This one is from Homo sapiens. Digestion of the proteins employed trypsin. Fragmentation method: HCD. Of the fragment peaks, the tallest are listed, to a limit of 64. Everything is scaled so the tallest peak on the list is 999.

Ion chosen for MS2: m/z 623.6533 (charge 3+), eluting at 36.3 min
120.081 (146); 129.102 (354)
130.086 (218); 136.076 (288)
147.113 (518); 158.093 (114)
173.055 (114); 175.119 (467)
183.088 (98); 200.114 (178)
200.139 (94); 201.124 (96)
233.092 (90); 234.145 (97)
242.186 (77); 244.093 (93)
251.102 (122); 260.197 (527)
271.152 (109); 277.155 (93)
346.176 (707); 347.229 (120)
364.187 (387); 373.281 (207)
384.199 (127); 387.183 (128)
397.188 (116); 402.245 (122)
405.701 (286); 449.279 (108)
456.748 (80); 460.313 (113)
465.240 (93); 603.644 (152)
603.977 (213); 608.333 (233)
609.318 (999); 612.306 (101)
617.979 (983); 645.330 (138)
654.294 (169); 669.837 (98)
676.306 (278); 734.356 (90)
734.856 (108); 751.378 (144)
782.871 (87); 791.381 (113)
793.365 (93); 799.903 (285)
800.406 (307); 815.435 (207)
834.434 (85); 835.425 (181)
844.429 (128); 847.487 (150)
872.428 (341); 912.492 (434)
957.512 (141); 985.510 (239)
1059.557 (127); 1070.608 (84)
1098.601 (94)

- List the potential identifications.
  [Carbamyl]-RAPGNDRFPGLNENLR
Confidence in the match: near certain

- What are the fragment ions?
  175.119 (y1) | 402.245 (y3) | 645.330 (y5) | 815.435 (y7) | 912.492 (y8) | 456.748 (y8^2) | 1059.557 (y9) | 608.333 (y10^2) | 751.378 (y13^2) | 799.903 (y14^2) | 835.425 (y15^2) | 200.114 (b1) | 271.152 (b2) | 654.294 (b6) | 405.701 (b7^2) | 669.837 (b12^2) | 734.356 (b13^2) | 791.381 (b14^2) | 158.093 (y1-NH3) | 793.365 (b7-NH3) | 397.188 (b7-NH3^2) | 782.871 (b14-NH3^2) | 617.979 (p-NH3^3) | 120.081 (immonium F) | 734.856 (b13^2 M+1) | 800.406 (y14^2 M+1)

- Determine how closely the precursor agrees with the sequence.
  Theoretical m/z = 623.6540, thus error = -1.1 ppm.